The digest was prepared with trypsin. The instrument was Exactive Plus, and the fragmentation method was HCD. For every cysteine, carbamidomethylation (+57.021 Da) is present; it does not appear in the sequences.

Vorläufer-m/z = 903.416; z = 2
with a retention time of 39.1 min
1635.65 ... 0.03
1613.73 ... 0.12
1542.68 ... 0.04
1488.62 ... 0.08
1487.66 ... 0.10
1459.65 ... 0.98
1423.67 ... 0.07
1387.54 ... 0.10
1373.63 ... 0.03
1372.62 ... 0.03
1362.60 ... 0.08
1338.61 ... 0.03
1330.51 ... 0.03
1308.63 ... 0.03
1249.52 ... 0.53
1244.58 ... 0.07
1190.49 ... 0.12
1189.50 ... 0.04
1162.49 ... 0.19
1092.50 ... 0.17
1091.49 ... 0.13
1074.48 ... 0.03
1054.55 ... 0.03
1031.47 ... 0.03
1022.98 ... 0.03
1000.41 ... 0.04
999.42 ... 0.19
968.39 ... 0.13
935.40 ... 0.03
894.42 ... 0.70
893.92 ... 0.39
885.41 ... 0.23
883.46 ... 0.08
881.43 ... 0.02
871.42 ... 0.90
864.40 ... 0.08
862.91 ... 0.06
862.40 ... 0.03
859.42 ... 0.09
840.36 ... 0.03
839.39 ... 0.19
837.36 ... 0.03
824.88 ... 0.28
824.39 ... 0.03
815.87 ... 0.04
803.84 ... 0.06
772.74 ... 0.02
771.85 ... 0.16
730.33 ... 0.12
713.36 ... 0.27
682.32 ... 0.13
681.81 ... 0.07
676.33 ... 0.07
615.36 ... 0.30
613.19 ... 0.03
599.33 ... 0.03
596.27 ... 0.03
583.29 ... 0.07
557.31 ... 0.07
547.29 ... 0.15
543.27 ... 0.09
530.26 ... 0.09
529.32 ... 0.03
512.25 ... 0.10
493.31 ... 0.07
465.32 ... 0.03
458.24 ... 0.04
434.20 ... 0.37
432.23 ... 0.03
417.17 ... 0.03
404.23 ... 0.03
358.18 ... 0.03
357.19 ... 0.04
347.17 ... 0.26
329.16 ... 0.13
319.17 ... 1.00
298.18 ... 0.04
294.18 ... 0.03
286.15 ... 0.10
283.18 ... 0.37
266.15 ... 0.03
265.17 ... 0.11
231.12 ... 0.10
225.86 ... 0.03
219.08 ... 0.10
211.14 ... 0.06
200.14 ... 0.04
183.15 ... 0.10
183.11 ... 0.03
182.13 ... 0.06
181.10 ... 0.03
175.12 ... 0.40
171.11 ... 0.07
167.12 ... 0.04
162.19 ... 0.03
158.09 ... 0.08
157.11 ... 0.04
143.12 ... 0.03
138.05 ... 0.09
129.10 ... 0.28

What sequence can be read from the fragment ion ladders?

Precursor neutral mass is 1804.817 Da (m/z 903.416, charge state 2+).

With water plus a proton (19.018) as the starting point, the y ladder from the C-terminus reads:
y1 175.12: +156.10 = R
y3 319.17: +144.05 = a mass that would fit G + S
y4 434.20: +115.03 = perhaps D
y5 547.29: +113.09 = L/I
y6 676.33: +129.04 = E
y7 839.39: +163.06 = Y
y8 999.42: +160.03 = C(+57.02)
y9 1162.49: +163.07 = Y
y10 1249.52: +87.03 = S
y11 1362.60: +113.08 = L/I
y12 1459.65: +97.05 = P
Beyond the last y ion, up to the whole peptide (MH+): 346.17 = residues not identified by this step

Start at 1.007 (a proton) and follow the b series from the N-terminus:
b2 200.14: +199.13 = a mass that would fit A + K
b3 347.17: +147.03 = M(+15.99)
b5 557.31: +210.14 = a mass that would fit L/I + P
b? 1372.62: +815.31 = residues not identified by this step
b? 1487.66: +115.04 = perhaps D
Gap between the last b ion and the whole peptide (MH+, less water): 300.15 = residues not identified by this step

From these steps alone: <199.13>M(ox)PLSYCYEL<115.04><144.05>R. Each L may be isoleucine.

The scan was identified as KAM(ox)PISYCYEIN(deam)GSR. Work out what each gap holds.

- KA: calculated 199.132, observed 199.13
- N(deam): calculated 115.027, observed 115.04
- GS: calculated 144.053, observed 144.05
Its calculated mass is 1804.812 Da, and the precursor gives 1804.817.

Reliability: 0.99
What each peak is:
y1-H2O 157.11
y1-NH3 158.09
y1 175.12
b2-H2O 182.13
b2-NH3 183.11
int. PI-CO 183.15
b2 200.14
int. PI 211.14
int. AM(ox) 219.08
b3-CH4SO 283.18
int. PIS 298.18
y3 319.17
b3-H2O 329.16
b3 347.17
int. M(ox)PI 358.18
y4-NH3 417.17
y4 434.20
b5-CH4SO 493.31
a5 529.32
y5-NH3 530.26
y5 547.29
b5 557.31
y6 676.33
y11++ 681.81
y12++ 730.33
y13-CH4SO++ 771.85
y13++ 803.84
y7 839.39
parent-CH4SO++ 871.42
parent-H2O++ 894.42
y8 999.42
y9 1162.49
y10 1249.52
b11-CH4SO 1308.63
y11 1362.60
b11 1372.62
b11 iso1 1373.63
b12-CH4SO 1423.67
y12 1459.65
b12 1487.66
y13-CH4SO 1542.68
y14-CH4SO 1613.73